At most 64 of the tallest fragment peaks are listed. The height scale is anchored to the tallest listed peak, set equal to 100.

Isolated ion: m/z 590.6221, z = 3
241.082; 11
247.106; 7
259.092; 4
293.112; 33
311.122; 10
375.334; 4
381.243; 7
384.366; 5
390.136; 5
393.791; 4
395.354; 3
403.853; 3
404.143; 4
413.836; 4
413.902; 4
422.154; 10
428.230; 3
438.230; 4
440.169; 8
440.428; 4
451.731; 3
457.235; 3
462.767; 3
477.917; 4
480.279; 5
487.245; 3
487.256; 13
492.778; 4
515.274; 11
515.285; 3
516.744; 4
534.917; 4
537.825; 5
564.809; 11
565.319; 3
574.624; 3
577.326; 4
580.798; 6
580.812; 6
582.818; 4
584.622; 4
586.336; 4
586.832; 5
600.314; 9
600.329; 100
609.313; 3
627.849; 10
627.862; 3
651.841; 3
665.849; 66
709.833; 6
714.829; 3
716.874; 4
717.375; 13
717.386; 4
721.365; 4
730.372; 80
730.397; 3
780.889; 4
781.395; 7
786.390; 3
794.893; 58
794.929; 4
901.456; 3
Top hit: GIKIRAGGSGSGSAMEEY [0.90]
PTMs: none | Calculated monoisotopic mass: 1768.8414 Da | Precursor error: +1.7 ppm | Explained intensity: 64% | Backbone bonds with an ion: 6 of 17 | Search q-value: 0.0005 | Organism: Mus musculus
Peaks accounted for: 600.329 [b14^2], 730.372 [b16^2], 665.849 [b15^2], 794.893 [b17^2], 293.112 [y2-18], 564.809 [b13^2], 241.082 [int(EE-18)], 422.154 [y3-18], 311.122 [y2], 440.169 [y3], 390.136 [int(MEE)], 259.092 [int(EE)], 721.365 [b16-18^2], 584.622 [p-18^3], 492.778 [b11^2], 786.390 [b17-17^2]

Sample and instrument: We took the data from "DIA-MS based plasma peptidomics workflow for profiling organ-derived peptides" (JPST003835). Source organism: Mus musculus. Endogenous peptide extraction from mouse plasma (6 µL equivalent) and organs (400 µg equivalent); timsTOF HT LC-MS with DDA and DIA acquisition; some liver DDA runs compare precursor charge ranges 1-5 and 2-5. Sample conditions: material: muscle; extract: endogenous peptide extract. The spectra come from peptides that were not subjected to protease digestion. The mass spectrometer used for acquisition was timsTOF HT.